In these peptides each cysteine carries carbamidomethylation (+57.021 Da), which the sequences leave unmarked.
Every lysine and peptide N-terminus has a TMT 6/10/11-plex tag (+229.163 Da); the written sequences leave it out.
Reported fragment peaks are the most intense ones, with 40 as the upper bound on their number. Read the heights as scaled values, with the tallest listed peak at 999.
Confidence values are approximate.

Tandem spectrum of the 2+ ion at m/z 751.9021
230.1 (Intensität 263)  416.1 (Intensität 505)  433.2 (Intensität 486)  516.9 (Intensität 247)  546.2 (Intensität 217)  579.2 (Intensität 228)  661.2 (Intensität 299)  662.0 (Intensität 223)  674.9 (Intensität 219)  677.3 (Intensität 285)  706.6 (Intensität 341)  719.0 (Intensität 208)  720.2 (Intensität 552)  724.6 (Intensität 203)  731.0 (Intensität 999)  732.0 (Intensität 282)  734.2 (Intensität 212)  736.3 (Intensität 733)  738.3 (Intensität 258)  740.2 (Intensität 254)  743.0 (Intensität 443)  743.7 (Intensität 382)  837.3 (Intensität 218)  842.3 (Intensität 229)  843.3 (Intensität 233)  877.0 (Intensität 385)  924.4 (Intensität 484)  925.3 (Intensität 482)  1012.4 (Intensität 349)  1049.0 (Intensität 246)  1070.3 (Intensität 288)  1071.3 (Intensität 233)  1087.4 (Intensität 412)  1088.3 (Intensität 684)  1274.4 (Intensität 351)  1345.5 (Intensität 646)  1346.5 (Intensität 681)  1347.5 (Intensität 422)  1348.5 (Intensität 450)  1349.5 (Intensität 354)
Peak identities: 433.2: y2 | 546.2: y3 | 677.3: y4 | 837.3: y5 | 924.4: y6 | 1087.4: y7 | 416.1: b1 | 579.2: b2 | 1070.3: b6 | 743.0: prec-H2O++ | 1071.3: b6 13C
Peptide matches:
- WYSCMLGK (99%)
PTMs: only the fixed ones
Molecular formula: C63[13C]8H109N13[15N]2O16S2
Calculated monoisotopic mass: 1501.7827 Da
Explained intensity: 25%
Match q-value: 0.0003
Precursor neutral mass: 1501.790 Da
Residues the ladder does not order: G7-K8

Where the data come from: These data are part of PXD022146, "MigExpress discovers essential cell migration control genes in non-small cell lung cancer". organism=Homo sapiens. The sample: material: cultured cells (cell lysate); medium: RPMI with 10% FBS. Proteolytic enzyme: trypsin. The fragmentation method was CID, and the measurements were made on Orbitrap Fusion Lumos. The fragment scans are low resolution (about ±0.5 m/z).